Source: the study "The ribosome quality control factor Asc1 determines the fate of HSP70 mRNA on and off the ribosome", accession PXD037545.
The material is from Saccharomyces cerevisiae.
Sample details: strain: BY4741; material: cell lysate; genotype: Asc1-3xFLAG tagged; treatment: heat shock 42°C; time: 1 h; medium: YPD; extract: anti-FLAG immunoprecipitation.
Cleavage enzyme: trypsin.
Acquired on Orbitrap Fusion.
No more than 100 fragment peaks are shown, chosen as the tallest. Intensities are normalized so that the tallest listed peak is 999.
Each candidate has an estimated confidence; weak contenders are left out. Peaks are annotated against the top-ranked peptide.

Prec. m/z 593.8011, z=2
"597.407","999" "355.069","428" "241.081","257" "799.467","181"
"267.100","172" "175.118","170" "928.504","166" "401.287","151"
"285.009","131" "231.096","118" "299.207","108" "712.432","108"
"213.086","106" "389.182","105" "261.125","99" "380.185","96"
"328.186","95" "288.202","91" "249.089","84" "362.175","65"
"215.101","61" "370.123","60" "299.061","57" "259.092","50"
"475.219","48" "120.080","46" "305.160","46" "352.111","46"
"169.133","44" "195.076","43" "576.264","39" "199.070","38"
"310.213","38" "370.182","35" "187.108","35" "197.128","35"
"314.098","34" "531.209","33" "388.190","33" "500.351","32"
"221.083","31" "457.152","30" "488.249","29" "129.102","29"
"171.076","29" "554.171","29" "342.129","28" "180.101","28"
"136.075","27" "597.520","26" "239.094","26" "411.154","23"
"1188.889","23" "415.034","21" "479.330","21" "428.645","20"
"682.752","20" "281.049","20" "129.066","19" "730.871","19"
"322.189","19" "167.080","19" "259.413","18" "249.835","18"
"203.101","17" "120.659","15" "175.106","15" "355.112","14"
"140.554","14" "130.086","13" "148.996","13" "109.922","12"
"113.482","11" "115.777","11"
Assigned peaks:
| m/z | ion |
|---|---|
| 175.118 | y1+ +R |
| 288.202 | y2+ +I |
| 401.287 | y3+ +I |
| 500.351 | y4+ +V |
| 597.407 | y5+ +P |
| 299.207 | y5++ |
| 712.432 | y6+ +D |
| 799.467 | y7+ +S |
| 928.504 | y8+ +E |
| 259.092 | b2+ +EE |
| 241.081 | b2-H2O+ |
| 370.123 | b3-H2O+ |
| 457.152 | b4-H2O+ |
| 231.096 | a2+ |
| 169.133 | internal PV-CO |
| 197.128 | internal PV |
| 213.086 | internal DP |
| 310.213 | internal PVI |
Putative peptide: EEESDPVIIR
Confidence: very high
PTMs: none; Elemental formula: C50H83N13O20; Intensity explained: 52%; Cleavages seen: 8 of 9; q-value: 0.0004; From protein: Eukaryotic translation initiation factor 3 subunit A (RPG1, P38249); Residues: 540-549; Stretches of unproven order: none